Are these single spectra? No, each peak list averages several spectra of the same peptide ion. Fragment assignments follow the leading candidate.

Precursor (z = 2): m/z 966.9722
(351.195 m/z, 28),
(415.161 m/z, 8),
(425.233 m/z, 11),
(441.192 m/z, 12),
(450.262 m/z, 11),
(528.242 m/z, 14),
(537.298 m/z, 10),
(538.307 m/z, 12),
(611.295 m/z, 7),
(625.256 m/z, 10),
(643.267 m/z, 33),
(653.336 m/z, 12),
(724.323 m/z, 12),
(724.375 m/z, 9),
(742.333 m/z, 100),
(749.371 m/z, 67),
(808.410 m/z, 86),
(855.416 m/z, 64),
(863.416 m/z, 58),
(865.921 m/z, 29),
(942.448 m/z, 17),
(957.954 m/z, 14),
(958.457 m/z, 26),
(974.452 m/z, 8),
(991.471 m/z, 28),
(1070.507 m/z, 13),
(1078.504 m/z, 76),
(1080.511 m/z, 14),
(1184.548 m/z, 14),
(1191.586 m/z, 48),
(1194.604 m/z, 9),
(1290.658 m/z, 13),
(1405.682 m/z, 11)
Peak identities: 351.195 (y3) | 450.262 (y4) | 537.298 (y5) | 749.371 (y7) | 863.416 (y8) | 991.471 (y9) | 1078.504 (y10) | 1191.586 (y11) | 1290.658 (y12) | 1405.682 (y13) | 808.410 (y15^2) | 865.921 (y16^2) | 415.161 (b4) | 528.242 (b5) | 643.267 (b6) | 742.333 (b7) | 855.416 (b8) | 942.448 (b9) | 1070.507 (b10) | 1184.548 (b11) | 974.452 (y9-NH3) | 625.256 (b6-H2O) | 724.323 (b7-H2O) | 957.954 (prec-H2O^2) | 425.233 (int PLDV) | 441.192 (int DPLD) | 958.457 (prec-H2O^2 iso1)
Proposed sequence: AMDPLDVLSQNPDSVFGK
Match confidence: 0.99
Not ruled out: none
Bond coverage: 13 of 17; Order not fixed by the main ion series: A1-M2, P12-D13, F16-K18

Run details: The biological source of the sample is Zea mays. Fragmentation: CID.